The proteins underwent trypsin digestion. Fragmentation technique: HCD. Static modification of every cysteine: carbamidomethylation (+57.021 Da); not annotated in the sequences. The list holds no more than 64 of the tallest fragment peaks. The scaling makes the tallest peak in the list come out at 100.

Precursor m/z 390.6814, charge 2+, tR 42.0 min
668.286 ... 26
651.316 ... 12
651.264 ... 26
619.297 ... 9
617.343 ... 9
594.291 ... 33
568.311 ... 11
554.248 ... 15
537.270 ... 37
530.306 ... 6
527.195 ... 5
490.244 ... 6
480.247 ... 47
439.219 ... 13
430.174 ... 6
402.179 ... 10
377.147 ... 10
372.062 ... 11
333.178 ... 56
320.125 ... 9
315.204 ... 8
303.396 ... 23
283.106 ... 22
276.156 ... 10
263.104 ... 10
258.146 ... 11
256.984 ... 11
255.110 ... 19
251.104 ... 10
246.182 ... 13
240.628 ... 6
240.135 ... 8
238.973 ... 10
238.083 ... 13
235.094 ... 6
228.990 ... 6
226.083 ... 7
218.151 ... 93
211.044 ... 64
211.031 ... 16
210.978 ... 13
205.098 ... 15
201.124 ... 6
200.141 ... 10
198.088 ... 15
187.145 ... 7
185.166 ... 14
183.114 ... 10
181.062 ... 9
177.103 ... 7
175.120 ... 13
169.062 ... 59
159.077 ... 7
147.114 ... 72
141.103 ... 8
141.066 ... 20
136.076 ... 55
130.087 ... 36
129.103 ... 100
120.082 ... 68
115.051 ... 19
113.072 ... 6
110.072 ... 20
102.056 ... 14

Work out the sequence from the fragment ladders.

Precursor at m/z 390.6814 and 2+, hence neutral mass 779.348 Da.

y series, reading in from the C-terminus, initial value water plus a proton (19.018):
y1 147.114: +128.096 = K
y2 218.151: +71.037 = A
y3 333.178: +115.027 = D
y4 480.247: +147.069 = F
y5 537.270: +57.023 = G
y6 594.291: +57.021 = G
y7 651.316: +57.025 = G
Going from the last y ion to the whole peptide (MH+): 129.04 = E

Spectrum assigned to EGGGFDAK (calc. 779.345 Da).

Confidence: 0.99
Peak assignments: 102.056 is a1, 115.051 is internal GG, 120.082 is imm(F), 129.103 is y1-H2O, 130.087 is y1-NH3, 147.114 is y1, 159.077 is a2, 169.062 is b2-H2O, 177.103 is internal GF-CO, 200.141 is y2-H2O, 201.124 is y2-NH3, 205.098 is internal GF, 218.151 is y2, 226.083 is b3-H2O, 240.628 is y4²⁺, 263.104 is internal FD, 283.106 is b4-H2O, 320.125 is internal GFD, 333.178 is y3, 377.147 is internal GGFD, 430.174 is b5-H2O, 480.247 is y4, 537.270 is y5, 594.291 is y6, 651.316 is y7